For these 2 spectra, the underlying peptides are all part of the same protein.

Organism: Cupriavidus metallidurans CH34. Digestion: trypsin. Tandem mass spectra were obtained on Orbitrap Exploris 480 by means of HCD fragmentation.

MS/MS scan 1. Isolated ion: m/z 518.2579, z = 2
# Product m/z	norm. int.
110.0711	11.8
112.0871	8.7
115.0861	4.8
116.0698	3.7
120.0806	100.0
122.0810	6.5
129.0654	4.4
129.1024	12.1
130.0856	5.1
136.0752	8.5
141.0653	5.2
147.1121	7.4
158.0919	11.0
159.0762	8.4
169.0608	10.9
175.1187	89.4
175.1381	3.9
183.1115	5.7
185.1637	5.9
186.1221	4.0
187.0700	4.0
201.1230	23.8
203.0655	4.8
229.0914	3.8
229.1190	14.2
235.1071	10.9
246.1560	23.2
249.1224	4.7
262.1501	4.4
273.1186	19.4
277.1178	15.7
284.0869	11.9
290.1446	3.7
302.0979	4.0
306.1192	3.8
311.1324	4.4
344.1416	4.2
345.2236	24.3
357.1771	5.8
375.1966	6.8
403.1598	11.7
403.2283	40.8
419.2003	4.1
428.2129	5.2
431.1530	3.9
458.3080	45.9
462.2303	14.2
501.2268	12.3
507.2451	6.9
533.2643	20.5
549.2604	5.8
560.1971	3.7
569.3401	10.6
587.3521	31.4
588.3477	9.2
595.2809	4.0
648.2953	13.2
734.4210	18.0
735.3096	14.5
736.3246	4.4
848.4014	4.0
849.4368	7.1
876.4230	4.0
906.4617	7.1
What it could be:
1. EGDFELVAR 99%
Peak labels: imm R-NH3 = 112.0871, imm F = 120.0806, y1-NH3 = 158.0919, a2 = 159.0762, b2-H2O = 169.0608, y1 = 175.1187, b2 = 187.0700, y2 = 246.1560, FE-CO internal = 249.1224, FE internal = 277.1178, b3-H2O = 284.0869, b3 = 302.0979, y3 = 345.2236, b4-H2O = 431.1530, y4 = 458.3080, b5-H2O = 560.1971, y5-H2O = 569.3401, y5 = 587.3521, y6 = 734.4210, y7 = 849.4368, y8 = 906.4617

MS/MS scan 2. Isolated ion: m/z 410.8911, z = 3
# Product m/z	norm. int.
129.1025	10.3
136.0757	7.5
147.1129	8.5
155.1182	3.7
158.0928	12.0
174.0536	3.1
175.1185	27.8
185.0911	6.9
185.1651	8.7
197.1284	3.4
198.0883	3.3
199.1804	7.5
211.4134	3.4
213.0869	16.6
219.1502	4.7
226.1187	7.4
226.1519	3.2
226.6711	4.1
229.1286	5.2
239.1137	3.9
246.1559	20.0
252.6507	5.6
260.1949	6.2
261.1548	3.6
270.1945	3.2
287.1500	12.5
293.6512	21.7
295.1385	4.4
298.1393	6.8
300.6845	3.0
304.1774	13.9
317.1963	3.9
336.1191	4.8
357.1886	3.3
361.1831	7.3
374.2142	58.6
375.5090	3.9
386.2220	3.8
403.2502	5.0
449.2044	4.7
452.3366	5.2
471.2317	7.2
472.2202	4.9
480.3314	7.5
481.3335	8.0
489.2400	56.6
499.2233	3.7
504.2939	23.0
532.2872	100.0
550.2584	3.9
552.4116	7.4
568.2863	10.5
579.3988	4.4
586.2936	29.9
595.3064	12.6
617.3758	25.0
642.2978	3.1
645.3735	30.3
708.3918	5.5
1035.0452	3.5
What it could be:
1. FRVELPDGAAR 99%
Peak labels: y1-NH3 = 158.0928, y1 = 175.1185, PD-CO internal = 185.0911, PD internal = 213.0869, y2-NH3 = 229.1286, y2 = 246.1559, b2-NH3 = 287.1500, y6^2+ = 293.6512, b2 = 304.1774, y3 = 317.1963, y4-NH3 = 357.1886, y4 = 374.2142, b3-NH3 = 386.2220, b3 = 403.2502, y5-H2O = 471.2317, y5-NH3 = 472.2202, y5 = 489.2400, a4 = 504.2939, b4 = 532.2872, y6-H2O = 568.2863, y6 = 586.2936, a5 = 617.3758, b5 = 645.3735

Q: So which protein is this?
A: Homogentisate 1,2-dioxygenase (hmgA, Q1LF37).

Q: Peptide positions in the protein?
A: FRVELPDGAAR (193-203), EGDFELVAR (244-252).

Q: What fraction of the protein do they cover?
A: 20 out of 442 residues (5%).